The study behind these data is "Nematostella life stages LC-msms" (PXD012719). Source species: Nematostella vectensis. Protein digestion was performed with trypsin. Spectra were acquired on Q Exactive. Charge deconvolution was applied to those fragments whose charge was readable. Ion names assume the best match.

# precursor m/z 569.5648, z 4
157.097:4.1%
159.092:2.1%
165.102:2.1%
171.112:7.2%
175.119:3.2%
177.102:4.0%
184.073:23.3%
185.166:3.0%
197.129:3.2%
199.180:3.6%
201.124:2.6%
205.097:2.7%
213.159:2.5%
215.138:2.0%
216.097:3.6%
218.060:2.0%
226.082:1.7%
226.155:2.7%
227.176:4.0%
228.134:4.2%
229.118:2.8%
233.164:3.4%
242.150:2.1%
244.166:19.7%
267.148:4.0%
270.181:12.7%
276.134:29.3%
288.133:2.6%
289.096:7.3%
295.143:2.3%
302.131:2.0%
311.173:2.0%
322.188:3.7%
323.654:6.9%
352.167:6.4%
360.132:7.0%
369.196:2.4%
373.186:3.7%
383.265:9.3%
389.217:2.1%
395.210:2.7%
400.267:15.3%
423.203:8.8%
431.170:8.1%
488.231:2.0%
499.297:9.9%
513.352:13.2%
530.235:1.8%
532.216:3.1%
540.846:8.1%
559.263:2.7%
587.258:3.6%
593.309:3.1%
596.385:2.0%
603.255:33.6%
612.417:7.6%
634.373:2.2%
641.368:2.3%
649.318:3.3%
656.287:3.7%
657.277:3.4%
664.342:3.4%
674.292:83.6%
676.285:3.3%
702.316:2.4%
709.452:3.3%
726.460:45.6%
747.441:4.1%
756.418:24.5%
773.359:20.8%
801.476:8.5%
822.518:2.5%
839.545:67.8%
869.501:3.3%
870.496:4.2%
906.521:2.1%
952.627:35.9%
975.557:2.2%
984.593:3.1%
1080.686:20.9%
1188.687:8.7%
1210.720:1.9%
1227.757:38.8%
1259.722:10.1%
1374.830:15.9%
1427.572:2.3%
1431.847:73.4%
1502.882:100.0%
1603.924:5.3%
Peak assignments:
171.11,int. AV
177.10,int. GF-CO
185.17,int. VL-CO
199.18,int. IL-CO
205.10,int. GF
213.16,int. VL
218.06,int. C[+57.0215]G
226.16,y2-H2O
227.18,int. IL
228.13,int. LN
242.15,int. QI
244.17,y2
267.15,int. FF-CO
276.13,int. FQ
289.10,int. C[+57.0215]GA
295.14,int. FF
302.13,b6^2
352.17,int. GFF
360.13,int. C[+57.0215]GAA
389.22,int. FQI
400.27,y3
423.20,int. FFQ
513.35,y4
532.22,b5
540.85,y9^2
603.26,b6
612.42,y5
656.29,b7-H2O
674.29,b7
726.46,y6
773.36,b8
801.48,y14^2
822.52,y7-NH3
839.55,y7
952.63,y8
1080.69,y9
1210.72,y10-NH3
1227.76,y10
1374.83,y11
1431.85,y12
1502.88,y13
Interpretation: DKC[+57.0215]GAAAVAGFFQILNVLRPK - very high
Calculated monoisotopic mass: 2274.2307 Da
Precursor mass error: -0.3 ppm
Bonds covered: 15 of 20
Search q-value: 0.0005
Organism: Nematostella vectensis
Precursor neutral mass: 2274.230 Da